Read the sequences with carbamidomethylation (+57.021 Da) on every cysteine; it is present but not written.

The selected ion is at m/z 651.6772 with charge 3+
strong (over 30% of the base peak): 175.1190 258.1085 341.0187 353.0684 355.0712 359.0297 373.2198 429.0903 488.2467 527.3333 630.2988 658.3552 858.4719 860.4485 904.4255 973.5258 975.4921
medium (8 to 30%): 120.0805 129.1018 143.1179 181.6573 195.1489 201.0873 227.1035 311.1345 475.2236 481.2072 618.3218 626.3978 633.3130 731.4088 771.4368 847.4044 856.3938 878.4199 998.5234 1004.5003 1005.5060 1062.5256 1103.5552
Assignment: RSSNGQPEITDAAVALPAR
Chance of being right: 90%
Modified residues: none | Elemental formula: C81H137N27O29 | Theoretical neutral mass: 1952.0076 Da | Intensity explained: 12% | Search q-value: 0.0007 | Protein's organism: Mycobacterium tuberculosis
Fragment ions:
mz,ion
175.1190,y(1)+
527.3333,y(5)+
626.3978,y(6)+
630.2988,b(6)+
856.3938,b(8)+
Probable second peptide in the scan: GLAGM[Oxidation]SLGLDPTR, 2+, precursor 652.34. Ions: y(3)+ 373.2198, y(4)+ 488.2467, y(6)+ 658.3552, y(7)+ 771.4368, y(8)+ 858.4719, y(9)+ 1005.5060, y(10)+ 1062.5256

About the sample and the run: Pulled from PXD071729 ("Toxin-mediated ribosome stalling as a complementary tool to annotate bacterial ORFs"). Taxonomy: Mycobacterium tuberculosis H37Rv. The protease here was trypsin. The peptides were measured on Orbitrap Eclipse.